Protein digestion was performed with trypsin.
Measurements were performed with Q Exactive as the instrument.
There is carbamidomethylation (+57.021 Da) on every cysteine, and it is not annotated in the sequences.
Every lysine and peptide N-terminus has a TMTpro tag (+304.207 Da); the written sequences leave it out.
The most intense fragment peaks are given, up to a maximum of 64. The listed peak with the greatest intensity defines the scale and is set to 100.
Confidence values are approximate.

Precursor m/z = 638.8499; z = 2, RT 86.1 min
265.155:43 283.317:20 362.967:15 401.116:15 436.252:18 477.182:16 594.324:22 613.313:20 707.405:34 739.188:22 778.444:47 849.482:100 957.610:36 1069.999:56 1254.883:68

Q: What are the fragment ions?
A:
265.155: y2
436.252: b1
594.324: b3
707.405: b4
778.444: b5
849.482: b6

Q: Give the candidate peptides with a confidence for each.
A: MSALAAYFV
Estimated probability: 99%

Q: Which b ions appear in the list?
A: b1, b3, b4, b5 and b6.